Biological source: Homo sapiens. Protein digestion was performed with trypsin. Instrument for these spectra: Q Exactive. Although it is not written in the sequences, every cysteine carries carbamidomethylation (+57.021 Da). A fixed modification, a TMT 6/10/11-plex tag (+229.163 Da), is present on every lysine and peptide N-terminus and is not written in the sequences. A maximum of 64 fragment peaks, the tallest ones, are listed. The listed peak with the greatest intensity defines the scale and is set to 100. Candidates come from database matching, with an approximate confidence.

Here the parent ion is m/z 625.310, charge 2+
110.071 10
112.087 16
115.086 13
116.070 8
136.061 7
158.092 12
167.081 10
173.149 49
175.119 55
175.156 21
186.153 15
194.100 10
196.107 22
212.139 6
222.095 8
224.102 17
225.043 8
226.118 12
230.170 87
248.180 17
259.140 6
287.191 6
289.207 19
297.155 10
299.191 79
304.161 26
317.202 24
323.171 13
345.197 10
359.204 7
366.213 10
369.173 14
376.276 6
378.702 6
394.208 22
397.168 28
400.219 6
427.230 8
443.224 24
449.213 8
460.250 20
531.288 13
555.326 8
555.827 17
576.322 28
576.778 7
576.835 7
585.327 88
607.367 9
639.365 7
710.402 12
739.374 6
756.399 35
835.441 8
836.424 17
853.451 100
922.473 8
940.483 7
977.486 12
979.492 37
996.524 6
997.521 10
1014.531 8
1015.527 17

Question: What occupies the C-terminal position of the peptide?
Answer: It is arginine (R).

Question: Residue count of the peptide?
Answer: 9 residues.

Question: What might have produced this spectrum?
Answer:
1. S(ph)PPQAPSTR - 0.99

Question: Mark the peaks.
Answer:
112.087: immonium R-17
158.092: y1-17
175.119: y1
230.170: tag ion
259.140: y2-17
297.155: internal PQA
323.171: internal PPQ
369.173: a1
378.702: y7^2
394.208: internal PPQA
397.168: b1
427.230: y8^2
443.224: y4-17
460.250: y4
531.288: y5
576.322: parent-98^2
739.374: y7-17
756.399: y7
835.441: y8-18
836.424: y8-17
853.451: y8

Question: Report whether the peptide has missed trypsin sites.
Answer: Zero missed sites.

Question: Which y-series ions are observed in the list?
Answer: y1, y4, y5, y7 and y8.